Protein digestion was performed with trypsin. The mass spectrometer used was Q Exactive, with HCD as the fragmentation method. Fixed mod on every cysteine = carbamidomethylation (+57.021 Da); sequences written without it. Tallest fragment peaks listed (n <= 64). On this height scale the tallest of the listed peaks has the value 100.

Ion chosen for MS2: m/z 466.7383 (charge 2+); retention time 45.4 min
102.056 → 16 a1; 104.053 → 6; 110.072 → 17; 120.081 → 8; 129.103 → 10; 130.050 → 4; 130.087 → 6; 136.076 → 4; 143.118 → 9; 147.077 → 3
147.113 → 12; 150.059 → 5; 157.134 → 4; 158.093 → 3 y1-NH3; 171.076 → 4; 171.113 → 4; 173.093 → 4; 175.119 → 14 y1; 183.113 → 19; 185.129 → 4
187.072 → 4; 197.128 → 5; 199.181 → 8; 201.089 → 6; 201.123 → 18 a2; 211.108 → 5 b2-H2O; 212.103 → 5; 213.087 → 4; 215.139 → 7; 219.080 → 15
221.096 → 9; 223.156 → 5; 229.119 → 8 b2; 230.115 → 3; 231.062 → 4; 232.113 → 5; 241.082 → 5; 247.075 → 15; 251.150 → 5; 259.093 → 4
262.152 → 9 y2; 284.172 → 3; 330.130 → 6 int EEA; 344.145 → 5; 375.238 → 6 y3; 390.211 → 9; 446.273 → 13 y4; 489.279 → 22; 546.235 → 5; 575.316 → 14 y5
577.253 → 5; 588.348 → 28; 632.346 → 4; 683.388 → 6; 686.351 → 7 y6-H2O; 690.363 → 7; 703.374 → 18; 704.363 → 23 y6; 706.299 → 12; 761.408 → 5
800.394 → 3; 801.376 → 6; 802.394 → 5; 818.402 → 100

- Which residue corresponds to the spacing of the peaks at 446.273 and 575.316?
  The gap is 129.043, which matches glutamate (E), residue mass 129.043.

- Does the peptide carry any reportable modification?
  No reportable modification.

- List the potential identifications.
  EVEEALSR, high

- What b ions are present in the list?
  b2.

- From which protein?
  Lamin-A (LMNA, P13648, Gallus gallus), residues 321 to 328 (shared; other genes: 2).

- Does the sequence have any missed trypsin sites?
  No missed cleavages.

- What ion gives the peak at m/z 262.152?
  mz=262.152; ion=y2; description=the last 2 residues (SR), charge 1+